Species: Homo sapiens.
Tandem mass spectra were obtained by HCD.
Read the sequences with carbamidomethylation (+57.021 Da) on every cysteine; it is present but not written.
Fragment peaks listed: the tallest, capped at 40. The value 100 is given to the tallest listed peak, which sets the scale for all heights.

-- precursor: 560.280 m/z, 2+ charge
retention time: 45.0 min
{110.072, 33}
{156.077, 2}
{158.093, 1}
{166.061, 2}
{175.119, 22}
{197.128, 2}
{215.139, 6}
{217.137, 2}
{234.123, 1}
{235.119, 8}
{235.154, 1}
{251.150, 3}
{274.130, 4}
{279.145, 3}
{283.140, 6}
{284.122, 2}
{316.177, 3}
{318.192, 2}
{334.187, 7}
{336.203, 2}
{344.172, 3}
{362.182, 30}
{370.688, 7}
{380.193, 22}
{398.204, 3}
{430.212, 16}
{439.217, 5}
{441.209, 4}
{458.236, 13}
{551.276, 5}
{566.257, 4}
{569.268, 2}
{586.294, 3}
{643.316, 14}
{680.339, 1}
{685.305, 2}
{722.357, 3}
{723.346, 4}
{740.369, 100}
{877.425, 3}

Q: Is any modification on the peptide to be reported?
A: No, none.

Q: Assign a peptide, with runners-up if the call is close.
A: EIHPGQPADR - 99%

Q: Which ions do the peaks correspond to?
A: 175.12 is y1; 458.24 is y4; 586.29 is y5; 643.32 is y6; 740.37 is y7; 370.69 is y7^2; 877.43 is y8; 439.22 is y8^2; 380.19 is b3; 158.09 is y1-NH3; 441.21 is y4-NH3; 569.27 is y5-NH3; 722.36 is y7-H2O; 723.35 is y7-NH3; 430.21 is y8-H2O^2; 362.18 is b3-H2O; 215.14 is a2; 551.28 is p-H2O^2; 235.12 is internal-HP; 251.15 is internal-IH; 283.14 is internal-PGQ; 284.12 is internal-PAD; 566.26 is internal-PGQPAD; 110.07 is imm(H)